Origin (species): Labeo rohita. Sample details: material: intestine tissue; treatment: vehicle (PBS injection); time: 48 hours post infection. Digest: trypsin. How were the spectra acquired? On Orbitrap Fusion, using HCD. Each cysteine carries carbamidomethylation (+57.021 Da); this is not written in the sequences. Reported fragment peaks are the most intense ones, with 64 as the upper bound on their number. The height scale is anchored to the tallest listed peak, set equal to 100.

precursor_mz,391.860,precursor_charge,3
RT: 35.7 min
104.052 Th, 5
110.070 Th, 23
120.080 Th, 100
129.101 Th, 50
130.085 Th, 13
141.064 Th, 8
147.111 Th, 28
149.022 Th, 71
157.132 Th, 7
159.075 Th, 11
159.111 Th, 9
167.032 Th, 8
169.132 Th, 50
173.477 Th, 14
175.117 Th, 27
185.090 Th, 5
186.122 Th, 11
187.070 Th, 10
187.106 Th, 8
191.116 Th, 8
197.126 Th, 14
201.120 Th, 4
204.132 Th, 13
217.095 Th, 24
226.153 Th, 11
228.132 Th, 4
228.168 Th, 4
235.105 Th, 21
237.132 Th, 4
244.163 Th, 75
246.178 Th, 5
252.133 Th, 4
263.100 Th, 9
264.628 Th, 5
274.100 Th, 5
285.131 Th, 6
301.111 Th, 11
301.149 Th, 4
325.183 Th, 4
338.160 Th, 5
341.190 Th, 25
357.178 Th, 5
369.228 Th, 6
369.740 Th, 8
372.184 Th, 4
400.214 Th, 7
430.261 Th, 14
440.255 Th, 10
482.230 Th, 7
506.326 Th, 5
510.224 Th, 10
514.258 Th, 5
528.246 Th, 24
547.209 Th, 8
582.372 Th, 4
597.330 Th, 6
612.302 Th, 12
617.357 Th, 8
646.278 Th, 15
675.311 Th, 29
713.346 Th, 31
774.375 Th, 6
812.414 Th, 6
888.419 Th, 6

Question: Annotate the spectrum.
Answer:
ion	m/z
Imm-F	120.080
a2	129.101
y5	675.311
y1	175.117
y4	528.246
Imm-H	110.070
int. GEN	301.111
y7	888.419
y6	774.375
y4^2	264.628
y5^2	338.160

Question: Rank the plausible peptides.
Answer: VGENVFHTDR
Chance of being right: 0.99
Close rivals: nothing close

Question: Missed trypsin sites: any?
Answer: No.

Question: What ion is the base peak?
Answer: m/z 120.080, ion Imm-F, the immonium ion of phenylalanine.

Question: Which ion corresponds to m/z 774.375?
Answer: mz=774.375; ion=y6; description=the last 6 residues (VFHTDR), charge 1+

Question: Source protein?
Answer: NADH dehydrogenase [ubiquinone] 1 alpha subcomplex subunit 13 (ROHU_023235, A0A498N1W8), residues 106 to 115; it is shared, with other genes numbering 1.